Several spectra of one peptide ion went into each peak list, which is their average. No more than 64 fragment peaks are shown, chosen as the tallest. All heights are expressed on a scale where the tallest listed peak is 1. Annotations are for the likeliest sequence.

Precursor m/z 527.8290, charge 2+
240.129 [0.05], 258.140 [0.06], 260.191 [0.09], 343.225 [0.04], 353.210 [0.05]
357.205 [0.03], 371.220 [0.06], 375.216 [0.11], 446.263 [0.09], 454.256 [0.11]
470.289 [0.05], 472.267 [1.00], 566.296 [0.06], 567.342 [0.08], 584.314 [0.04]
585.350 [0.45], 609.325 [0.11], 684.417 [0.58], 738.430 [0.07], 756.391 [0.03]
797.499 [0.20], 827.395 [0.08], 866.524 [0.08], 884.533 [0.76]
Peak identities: 240.129: b3-H2O, 258.140: b3, 260.191: y2, 343.225: a4, 353.210: b4-H2O, 357.205: y3-H2O, 371.220: b4, 375.216: y3, 454.256: y4-H2O, 470.289: b5, 472.267: y4, 585.350: y5, 684.417: y6, 797.499: y7, 866.524: y8-H2O, 884.533: y8
Sequence: AVSLVLPN[Deamidated]LK
P(correct): 99%
Calculated mass: 1053.6434 Da; Explained intensity: 87%; Bonds covered: 7 of 9; Protein: Glyceraldehyde-3-phosphate dehydrogenase A, chloroplastic (GAPA, P09315); Protein positions: 283-292; Organism: Zea mays; Stretches of unproven order: A1-V2, L9-K10

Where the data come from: Material from Zea mays was analysed. Fragmentation technique: CID.